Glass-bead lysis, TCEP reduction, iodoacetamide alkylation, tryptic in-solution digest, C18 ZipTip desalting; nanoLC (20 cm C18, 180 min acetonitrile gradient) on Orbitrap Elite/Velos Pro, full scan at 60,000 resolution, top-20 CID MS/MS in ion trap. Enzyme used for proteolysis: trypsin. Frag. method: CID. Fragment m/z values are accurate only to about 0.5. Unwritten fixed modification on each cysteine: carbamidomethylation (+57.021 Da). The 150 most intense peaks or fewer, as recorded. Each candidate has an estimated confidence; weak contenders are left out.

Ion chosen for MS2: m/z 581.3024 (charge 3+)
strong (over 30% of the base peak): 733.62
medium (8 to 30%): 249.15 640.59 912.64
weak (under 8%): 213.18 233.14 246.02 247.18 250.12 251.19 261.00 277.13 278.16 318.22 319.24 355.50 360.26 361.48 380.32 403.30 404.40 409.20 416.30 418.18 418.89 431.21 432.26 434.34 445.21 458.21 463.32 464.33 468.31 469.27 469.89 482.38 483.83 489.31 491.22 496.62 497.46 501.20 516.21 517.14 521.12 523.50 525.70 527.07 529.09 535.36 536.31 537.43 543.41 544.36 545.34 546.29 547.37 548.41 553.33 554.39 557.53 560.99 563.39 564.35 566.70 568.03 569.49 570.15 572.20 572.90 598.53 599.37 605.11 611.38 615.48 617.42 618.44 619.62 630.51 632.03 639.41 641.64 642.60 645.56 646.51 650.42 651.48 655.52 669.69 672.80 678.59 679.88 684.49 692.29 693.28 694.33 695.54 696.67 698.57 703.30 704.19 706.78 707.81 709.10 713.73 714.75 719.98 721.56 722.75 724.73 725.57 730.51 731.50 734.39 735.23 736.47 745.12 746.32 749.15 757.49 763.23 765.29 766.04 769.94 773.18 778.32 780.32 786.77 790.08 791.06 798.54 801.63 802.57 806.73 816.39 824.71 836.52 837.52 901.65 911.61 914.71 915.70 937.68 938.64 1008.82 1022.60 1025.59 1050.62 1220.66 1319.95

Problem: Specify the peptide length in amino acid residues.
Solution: The peptide is 15 residues long.

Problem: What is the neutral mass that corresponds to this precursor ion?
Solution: 1740.885 Da, calculated as (m/z − 1.00728) × 3.

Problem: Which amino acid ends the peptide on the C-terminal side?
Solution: K, that is, lysine.

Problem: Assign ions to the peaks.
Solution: 937.68: y9 | 640.59: y12++ | 733.62: y13++ | 489.31: y13+++ | 527.07: y14+++ | 277.13: b2 | 249.15: a2 | 938.64: y9 isotope

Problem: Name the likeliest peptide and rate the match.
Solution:
1. YLWDNLTDAPHGIVK - 99%

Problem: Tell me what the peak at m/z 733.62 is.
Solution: The peak at m/z 733.62 is the ion y13++, which here means the last 13 residues (WDNLTDAPHGIVK), charge 2+.

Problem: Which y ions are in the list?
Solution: y9, y12, y13 and y14.

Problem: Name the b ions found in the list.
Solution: b2.